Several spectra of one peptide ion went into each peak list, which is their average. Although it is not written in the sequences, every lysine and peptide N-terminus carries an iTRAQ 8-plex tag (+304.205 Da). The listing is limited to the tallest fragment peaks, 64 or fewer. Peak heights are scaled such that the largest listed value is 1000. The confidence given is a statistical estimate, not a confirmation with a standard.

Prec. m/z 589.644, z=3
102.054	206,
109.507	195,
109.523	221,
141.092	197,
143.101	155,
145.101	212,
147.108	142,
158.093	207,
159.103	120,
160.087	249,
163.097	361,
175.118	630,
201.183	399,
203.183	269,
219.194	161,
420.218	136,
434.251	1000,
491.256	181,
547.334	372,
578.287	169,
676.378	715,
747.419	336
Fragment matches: 102.054 E immonium, 158.093 y1-NH3, 175.118 y1, 420.218 y4, 434.251 b1, 491.256 y5, 547.334 b2, 578.287 y6, 676.378 b3, 747.419 b4
Ranking:
  EIEAIGGNTSASASR (0.99)
Modified residues: only the fixed ones | Elemental formula: C65[13C]7H123N22[15N]O28 | Monoisotopic mass: 1765.9113 Da | Matched intensity: 60% | Order taken from the database: I5-T9, S12-S14

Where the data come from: The biological material was derived from Arabidopsis thaliana. Precursor fragmentation: HCD.